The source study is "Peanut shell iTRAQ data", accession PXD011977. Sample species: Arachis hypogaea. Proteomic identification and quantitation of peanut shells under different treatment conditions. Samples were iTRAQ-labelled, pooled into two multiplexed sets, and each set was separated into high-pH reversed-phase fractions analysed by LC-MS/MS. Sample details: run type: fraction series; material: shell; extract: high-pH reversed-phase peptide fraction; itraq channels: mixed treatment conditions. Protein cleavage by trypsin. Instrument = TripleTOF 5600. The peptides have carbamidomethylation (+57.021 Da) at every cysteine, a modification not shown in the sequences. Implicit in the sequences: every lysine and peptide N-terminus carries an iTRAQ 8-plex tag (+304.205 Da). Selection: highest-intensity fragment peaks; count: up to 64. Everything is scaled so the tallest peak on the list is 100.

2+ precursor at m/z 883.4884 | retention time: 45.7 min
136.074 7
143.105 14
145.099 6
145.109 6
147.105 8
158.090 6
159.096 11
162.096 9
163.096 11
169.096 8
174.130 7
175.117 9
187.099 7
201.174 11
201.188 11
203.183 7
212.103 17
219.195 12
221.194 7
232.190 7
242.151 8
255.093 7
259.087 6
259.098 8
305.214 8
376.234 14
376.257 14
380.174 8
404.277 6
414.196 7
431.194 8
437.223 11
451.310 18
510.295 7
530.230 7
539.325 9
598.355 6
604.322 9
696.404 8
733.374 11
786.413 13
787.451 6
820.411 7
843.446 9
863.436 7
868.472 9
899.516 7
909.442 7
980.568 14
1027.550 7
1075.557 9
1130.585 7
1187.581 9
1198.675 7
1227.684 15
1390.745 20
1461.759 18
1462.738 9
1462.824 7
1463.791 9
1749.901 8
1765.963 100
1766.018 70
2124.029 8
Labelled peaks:
ion	m/z
y1	175.12
y7	786.41
y8	899.52
y9	1027.55
y11	1227.68
y12	1390.75
b1	376.26
b6	980.57
y1-NH3	158.09
a3	598.36
Y immonium	136.07
cleaved tag	305.21
Possible sequences: {"AYSLQLPALWSGR": "almost certain"}
Calculated mass: 1764.9830 Da | Error: -11.7 ppm | Matched intensity: 17% | Bonds covered: 6 of 12